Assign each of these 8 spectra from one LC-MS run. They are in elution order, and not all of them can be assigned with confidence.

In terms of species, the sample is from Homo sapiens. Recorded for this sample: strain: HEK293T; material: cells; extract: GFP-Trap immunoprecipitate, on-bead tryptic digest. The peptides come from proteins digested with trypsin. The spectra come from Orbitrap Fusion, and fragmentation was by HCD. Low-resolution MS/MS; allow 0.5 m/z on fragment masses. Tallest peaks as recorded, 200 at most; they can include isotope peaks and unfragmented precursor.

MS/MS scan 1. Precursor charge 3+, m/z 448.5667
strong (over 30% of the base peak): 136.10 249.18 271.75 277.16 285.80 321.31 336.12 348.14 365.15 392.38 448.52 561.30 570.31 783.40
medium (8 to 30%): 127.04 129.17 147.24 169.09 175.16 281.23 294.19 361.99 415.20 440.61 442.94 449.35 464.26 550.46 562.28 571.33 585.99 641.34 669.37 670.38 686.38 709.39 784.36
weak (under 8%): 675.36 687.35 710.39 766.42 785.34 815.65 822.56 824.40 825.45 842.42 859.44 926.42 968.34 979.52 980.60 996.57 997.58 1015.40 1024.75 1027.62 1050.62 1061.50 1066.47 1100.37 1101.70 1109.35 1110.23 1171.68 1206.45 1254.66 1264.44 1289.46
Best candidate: HRFEVNPVW(+31.99)K (very likely)
Formula: C62H90N18O16
Monoisotopic mass: 1342.6782 Da
Protein: CTP synthase 1 (CTPS1, P17812)
Stretches of unproven order: H1-R2, F3-E4
Ion assignments: 147.24 y1, 365.15 y2, 464.26 y3, 561.30 y4, 281.23 y4^2+, 675.36 y5, 294.19 b2, 570.31 b4, 285.80 b4^2+, 669.37 b5, 783.40 b6, 392.38 b6^2+, 440.61 b7^2+, 979.52 b8, 129.17 y1-H2O, 348.14 y2-NH3, 277.16 b2-NH3, 766.42 b6-NH3, 641.34 a5, 442.94 prec-H2O^3+, 562.28 y4 13C, 571.33 b4 13C, 670.38 b5 13C, 784.36 b6 13C

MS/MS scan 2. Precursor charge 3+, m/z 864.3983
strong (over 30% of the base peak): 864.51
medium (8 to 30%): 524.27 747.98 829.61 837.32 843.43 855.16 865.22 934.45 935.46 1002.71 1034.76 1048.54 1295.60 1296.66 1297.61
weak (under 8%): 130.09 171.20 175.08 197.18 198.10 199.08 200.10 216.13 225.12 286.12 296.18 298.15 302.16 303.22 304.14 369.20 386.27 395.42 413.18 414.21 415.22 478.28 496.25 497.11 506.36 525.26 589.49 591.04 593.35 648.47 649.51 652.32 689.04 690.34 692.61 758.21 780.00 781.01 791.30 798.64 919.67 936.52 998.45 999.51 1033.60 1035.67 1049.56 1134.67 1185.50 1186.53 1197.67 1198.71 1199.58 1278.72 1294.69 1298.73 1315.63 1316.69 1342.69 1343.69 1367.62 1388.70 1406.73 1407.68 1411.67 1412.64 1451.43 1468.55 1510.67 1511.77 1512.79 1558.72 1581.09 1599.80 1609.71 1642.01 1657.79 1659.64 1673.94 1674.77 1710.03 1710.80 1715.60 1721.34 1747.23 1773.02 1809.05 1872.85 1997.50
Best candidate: PTTSHPVVVDM(+15.99)PEHNPGQMGGTMR (near certain)
Formula: C107H171N33O36S3
Monoisotopic mass: 2590.1727 Da
Protein: CTP synthase 1 (CTPS1, P17812)
Stretches of unproven order: P1-T2, T3-H5, P6-V9, P12-E13, P16-Q18, M19-M23
Ion assignments: 175.08 y1, 652.32 y6, 934.45 y9, 1048.54 y10, 1185.50 y11, 1411.67 y13, 1558.72 y14, 780.00 y14^2+, 1673.94 y15, 1034.76 y19^2+, 690.34 y19^3+, 798.64 y22^3+, 199.08 b2, 524.27 b5, 1033.60 b10, 591.04 b11^2+, 1406.73 b13, 1657.79 b15, 829.61 b15^2+, 369.20 b4-H2O, 506.36 b5-H2O, 1388.70 b13-H2O, 1134.67 b22-H2O^2+, 171.20 a2, 496.25 a5, 837.32 y8 or y15^2+, 525.26 b5 13C, 935.46 y9 13C, 1049.56 y10 13C, 1186.53 y11 13C, 1407.68 b13 13C, 1412.64 y13 13C, 1674.77 y15 13C

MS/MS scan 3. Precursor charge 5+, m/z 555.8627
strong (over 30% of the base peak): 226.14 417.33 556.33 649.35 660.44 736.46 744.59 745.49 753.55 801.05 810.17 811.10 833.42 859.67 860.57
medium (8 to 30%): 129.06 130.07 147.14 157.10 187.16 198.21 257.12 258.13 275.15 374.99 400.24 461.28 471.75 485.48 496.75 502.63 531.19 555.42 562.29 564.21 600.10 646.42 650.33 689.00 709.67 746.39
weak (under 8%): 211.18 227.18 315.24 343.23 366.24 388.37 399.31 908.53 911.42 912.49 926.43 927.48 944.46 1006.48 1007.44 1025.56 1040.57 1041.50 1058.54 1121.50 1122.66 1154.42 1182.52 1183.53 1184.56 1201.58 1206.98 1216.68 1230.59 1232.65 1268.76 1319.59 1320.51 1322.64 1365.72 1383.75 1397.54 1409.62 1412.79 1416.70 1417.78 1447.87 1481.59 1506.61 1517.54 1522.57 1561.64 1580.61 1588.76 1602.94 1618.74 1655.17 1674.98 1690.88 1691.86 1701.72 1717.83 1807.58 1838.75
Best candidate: RENFC(+305.07)NIHVSLVPQPSSTGEQK (toss-up)
Ion assignments: 147.14 y1, 275.15 y2, 461.28 y4, 562.29 y5, 649.35 y6, 736.46 y7, 833.42 y8, 417.33 y8^2+, 911.42 y17^2+, 400.24 b3, 1182.52 b7, 1319.59 b8, 660.44 b8^2+, 753.55 b10^2+, 1618.74 b11, 810.17 b11^2+, 1717.83 b12, 859.67 b12^2+, 257.12 y2-H2O, 944.46 y9-NH3, 1040.57 y10-H2O, 801.05 b11-H2O^2+, 1154.42 a7, 129.06 a1 or y1-H2O, 258.13 a2 or y2-NH3, 709.67 b16^3+ or b9^2+, 650.33 y6 13C

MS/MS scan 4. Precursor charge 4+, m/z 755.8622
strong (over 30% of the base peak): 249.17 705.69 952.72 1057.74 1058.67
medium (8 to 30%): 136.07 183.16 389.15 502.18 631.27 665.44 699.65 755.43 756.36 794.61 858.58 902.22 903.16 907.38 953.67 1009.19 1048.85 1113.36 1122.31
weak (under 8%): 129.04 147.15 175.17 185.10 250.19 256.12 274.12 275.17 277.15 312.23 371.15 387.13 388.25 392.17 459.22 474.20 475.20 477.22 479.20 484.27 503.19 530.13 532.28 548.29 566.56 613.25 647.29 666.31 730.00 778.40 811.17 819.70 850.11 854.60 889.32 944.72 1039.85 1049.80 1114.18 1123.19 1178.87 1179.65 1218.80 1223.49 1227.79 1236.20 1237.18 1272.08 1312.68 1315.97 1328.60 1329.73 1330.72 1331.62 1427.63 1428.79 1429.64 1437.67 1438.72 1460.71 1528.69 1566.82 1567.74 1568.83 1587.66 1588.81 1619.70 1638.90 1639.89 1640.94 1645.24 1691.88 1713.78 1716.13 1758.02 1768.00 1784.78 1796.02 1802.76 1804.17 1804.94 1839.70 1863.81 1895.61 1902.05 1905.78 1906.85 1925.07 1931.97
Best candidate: no confident match

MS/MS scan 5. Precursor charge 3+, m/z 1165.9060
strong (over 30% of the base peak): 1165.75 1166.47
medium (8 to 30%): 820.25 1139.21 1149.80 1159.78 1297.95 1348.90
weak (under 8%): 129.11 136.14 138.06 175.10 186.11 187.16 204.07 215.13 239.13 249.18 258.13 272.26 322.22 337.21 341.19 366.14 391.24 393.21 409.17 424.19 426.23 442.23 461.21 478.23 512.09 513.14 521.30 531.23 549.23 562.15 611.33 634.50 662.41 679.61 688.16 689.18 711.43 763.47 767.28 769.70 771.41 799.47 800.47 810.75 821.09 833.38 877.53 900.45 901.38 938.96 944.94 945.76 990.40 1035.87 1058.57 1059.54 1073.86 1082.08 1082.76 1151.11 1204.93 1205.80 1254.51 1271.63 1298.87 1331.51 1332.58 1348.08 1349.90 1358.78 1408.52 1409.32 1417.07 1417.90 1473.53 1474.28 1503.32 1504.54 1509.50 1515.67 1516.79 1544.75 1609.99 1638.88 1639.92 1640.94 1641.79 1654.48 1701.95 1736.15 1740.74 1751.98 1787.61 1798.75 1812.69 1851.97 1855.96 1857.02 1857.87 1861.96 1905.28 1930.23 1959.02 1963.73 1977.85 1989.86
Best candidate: TSSDSALHTSVMNPSPQDTYPGPTPPSILPSRR with an M+2 precursor (very likely); alternatively TSSDSALHTSVMN(+0.98)PSPQDTYPGPTPPSILPSRR with an M+1 precursor (long shot); alternatively TSSDSALHTSVMNPSPQ(+0.98)DTYPGPTPPSILPSRR with an M+1 precursor (long shot)
Either deamidation, or the instrument picked a heavier isotope.
Formula: C149H237N43O52S
Monoisotopic mass: 3492.6943 Da
Protein: CREB-regulated transcription coactivator 2 (CRTC2, Q53ET0)
Stretches of unproven order: T1-D4, P14-S15, P16-Q17, P21-T24, P25-R32
Ion assignments (first sequence): 175.10 y1, 512.09 y9^2+, 688.16 y13^2+, 769.70 y14^2+, 1638.88 y15, 820.25 y15^2+, 877.53 y16^2+, 990.40 y18^2+, 1082.08 y20^2+, 1139.21 y21^2+, 1204.93 y22^2+, 1254.51 y23^2+, 1297.95 y24^2+, 1348.08 y25^2+, 1417.07 y26^2+, 944.94 y26^3+, 1473.53 y27^2+, 391.24 b4, 478.23 b5, 549.23 b6, 662.41 b7, 799.47 b8, 900.45 b9, 1331.51 b13, 1515.67 b15, 1740.74 b17, 938.96 y26-H2O^3+, 531.23 b6-H2O, 521.30 a6, 771.41 a8, 1058.57 a11, 136.14 imm(Y), 800.47 b8 13C, 1332.58 b13 13C, 1516.79 b15 13C, 1639.92 y15 13C

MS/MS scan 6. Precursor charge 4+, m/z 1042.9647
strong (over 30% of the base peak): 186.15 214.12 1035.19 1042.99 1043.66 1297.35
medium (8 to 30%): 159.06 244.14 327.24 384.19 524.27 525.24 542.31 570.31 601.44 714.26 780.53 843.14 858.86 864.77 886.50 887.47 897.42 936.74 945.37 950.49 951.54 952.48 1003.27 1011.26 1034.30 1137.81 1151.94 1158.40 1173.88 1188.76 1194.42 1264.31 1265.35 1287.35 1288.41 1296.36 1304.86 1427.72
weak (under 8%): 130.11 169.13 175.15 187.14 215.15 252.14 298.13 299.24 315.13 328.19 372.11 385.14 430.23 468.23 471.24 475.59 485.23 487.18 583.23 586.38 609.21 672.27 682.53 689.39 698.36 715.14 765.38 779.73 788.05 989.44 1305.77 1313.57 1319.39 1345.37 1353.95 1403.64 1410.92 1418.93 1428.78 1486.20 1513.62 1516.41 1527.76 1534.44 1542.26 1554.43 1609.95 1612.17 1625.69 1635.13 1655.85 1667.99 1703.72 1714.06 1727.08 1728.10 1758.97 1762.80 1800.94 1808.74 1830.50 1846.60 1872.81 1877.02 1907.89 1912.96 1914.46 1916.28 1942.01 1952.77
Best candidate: NVLGWQDANSTEFDPTTSHPVVVDMPEHN(+0.98)PGQM(+15.99)GGTMR (toss-up); alternatively NVLGWQDANSTEFDPTTSHPVVVDMPEHN(+0.98)PGQMGGTM(+15.99)R (long shot); alternatively NVLGWQDAN(+0.98)STEFDPTTSHPVVVDMPEHNPGQM(+15.99)GGTMR (long shot); alternatively NVLGWQDANSTEFDPTTSHPVVVDMPEHNPGQ(+0.98)M(+15.99)GGTMR (long shot)
These differ only in where the modification sits.
Protein: CTP synthase 1 (CTPS1, P17812)
Ion assignments (first sequence): 175.15 y1, 950.49 y9, 780.53 y14^2+, 1872.81 y17, 1035.19 y19^2+, 765.38 y21^3+, 1296.36 y24^2+, 864.77 y24^3+, 1353.95 y25^2+, 1427.72 y26^2+, 1319.39 y36^3+, 214.12 b2, 327.24 b3, 384.19 b4, 570.31 b5, 698.36 b6, 1758.97 b16-NH3, 186.15 a2, 542.31 a5, 159.06 imm(W), 385.14 b4 13C, 951.54 y9 13C

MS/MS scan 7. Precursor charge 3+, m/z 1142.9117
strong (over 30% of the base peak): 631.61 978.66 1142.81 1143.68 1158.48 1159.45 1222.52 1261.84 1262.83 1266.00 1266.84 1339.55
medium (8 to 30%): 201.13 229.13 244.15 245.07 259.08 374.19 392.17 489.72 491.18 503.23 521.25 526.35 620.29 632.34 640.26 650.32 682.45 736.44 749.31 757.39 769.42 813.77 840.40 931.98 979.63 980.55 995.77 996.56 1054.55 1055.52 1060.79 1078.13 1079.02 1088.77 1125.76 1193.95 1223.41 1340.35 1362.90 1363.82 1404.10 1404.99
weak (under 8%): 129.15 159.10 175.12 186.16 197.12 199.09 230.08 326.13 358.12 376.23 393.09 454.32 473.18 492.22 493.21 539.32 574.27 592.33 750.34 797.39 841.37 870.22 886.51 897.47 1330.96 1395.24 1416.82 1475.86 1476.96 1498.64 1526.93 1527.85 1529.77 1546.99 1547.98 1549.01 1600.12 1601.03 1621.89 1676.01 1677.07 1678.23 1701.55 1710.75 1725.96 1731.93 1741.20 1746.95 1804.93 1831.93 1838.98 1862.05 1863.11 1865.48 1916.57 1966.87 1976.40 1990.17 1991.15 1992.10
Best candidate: VEFDEEFSGAPVEGAGEEALTPSVPINKGPKPK with an M+1 precursor (toss-up); alternatively VEFDEEFSGAPVEGAGEEALTPSVPIN(+0.98)KGPKPK (toss-up)
Either deamidation, or the instrument picked a heavier isotope.
Protein: DNA topoisomerase 2-beta (TOP2B, Q02880)
Ion assignments (first sequence): 244.15 y2, 526.35 y5, 978.66 y9, 539.32 y10^2+, 1261.84 y12, 631.61 y12^2+, 1362.90 y13, 1546.99 y15, 1676.01 y16, 1862.05 y18, 1990.17 y20, 995.77 y20^2+, 1158.48 y23^2+, 1193.95 y24^2+, 1222.52 y25^2+, 1266.00 y26^2+, 1339.55 y27^2+, 1404.10 y28^2+, 229.13 b2, 376.23 b3, 491.18 b4, 620.29 b5, 749.31 b6, 1527.85 b30^2+, 129.15 y1-H2O, 473.18 b4-H2O, 201.13 a2, 592.33 a5, 979.63 y9 13C, 1262.83 y12 13C, 1363.82 y13 13C, 1547.98 y15 13C, 1677.07 y16 13C, 1863.11 y18 13C, 1991.15 y20 13C

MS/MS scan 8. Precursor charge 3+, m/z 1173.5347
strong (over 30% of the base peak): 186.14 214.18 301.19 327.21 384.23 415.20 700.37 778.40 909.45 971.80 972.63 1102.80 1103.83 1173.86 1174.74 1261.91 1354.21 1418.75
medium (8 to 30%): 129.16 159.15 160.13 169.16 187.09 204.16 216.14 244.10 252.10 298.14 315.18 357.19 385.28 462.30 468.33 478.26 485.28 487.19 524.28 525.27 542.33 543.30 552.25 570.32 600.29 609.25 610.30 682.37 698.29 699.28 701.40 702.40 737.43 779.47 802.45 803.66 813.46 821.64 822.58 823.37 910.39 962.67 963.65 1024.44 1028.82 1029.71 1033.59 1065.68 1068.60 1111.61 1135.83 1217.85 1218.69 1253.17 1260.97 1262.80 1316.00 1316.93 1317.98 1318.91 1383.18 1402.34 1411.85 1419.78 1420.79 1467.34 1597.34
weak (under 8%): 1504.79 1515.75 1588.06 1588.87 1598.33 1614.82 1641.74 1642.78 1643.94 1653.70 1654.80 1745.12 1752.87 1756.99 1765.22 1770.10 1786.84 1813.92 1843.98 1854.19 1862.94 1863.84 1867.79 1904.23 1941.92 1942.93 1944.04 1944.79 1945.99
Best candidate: NVLGWQDANSTEFDPTTSHPVVVDMPEHNPGQ (near certain)
Formula: C152H224N42O53S
Monoisotopic mass: 3517.5845 Da
Protein: CTP synthase 1 (CTPS1, P17812)
Stretches of unproven order: A8-N9, T11-E12, F13-D14, P15-T17, S18-H19, P20-V23, P26-E27, G31-Q32
Ion assignments: 204.16 y2, 301.19 y3, 415.20 y4, 552.25 y5, 778.40 y7, 909.45 y8, 1024.44 y9, 1418.75 y13, 1642.78 y15, 1941.92 y18, 971.80 y18^2+, 1102.80 y20^2+, 1217.85 y22^2+, 1260.97 y23^2+, 1653.70 y30^2+, 1135.83 y31^3+, 214.18 b2, 327.21 b3, 384.23 b4, 570.32 b5, 698.29 b6, 813.46 b7, 129.16 y1-H2O, 962.67 y18-H2O^2+, 1402.34 y26-H2O^2+, 1068.60 b10-NH3, 542.33 a5, 186.14 a2 or y2-H2O, 159.15 imm(W), 385.28 b4 13C, 910.39 y8 13C, 1643.94 y15 13C, 1942.93 y18 13C